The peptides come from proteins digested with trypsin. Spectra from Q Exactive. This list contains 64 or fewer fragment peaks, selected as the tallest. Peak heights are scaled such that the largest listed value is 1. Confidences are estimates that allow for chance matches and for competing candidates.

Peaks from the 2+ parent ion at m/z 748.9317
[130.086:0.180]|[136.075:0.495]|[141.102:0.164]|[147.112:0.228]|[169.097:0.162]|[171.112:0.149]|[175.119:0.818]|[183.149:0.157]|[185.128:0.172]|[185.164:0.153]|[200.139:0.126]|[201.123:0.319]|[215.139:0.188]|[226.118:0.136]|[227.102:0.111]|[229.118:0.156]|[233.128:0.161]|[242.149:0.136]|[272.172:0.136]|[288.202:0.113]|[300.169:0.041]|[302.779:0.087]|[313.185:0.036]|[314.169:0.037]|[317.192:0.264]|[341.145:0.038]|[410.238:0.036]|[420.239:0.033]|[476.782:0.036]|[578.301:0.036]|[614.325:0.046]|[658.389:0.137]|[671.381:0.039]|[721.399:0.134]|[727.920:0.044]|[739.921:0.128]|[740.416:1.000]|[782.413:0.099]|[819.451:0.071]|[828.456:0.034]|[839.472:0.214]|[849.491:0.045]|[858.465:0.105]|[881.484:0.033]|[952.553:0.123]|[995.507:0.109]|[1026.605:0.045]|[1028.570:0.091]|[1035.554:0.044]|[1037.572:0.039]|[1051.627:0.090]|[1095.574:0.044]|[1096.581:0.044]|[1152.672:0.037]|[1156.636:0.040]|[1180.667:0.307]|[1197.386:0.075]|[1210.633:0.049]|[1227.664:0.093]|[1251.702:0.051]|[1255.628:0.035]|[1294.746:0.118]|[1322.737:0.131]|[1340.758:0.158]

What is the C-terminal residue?
That is arginine (R).

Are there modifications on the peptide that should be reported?
The answer is no.

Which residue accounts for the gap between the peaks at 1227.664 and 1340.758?
A gap of 113.094 fits leucine or isoleucine (L/I), residue mass 113.084.

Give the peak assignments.
- 740.416: p-NH3 2+
- 175.119: y1
- 201.123: VE-CO internal
- 1180.667: b12
- 317.192: y3
- 839.472: b9
- 185.128: LA internal
- 1340.758: y14
- 229.118: VE internal
- 171.112: GL internal
- 658.389: y6
- 242.149: LAG internal
- 1322.737: b14
- 739.921: p-H2O 2+
- 952.553: b10
- 1294.746: a14
- 858.465: y8
- 1227.664: y13
- 1028.570: y10
- 1051.627: b11
- 1251.702: b13
- 1210.633: y13-NH3
- 300.169: y3-NH3
- 1156.636: y12
- 314.169: LAE internal
- 1152.672: a12
- 313.185: LAGA internal
- 476.782: b10 2+
- 420.239: b9 2+

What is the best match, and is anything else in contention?
1. RLAGAGLAELVEAAR - very strong

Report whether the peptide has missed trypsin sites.
1, located after R1.

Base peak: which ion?
The peak at m/z 740.416 is assigned to p-NH3 2+, which represents the whole peptide after loss of ammonia.

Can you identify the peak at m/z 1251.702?
m/z 1251.702 is assigned as b13, that is, the first 13 residues (RLAGAGLAELVEA), charge 1+.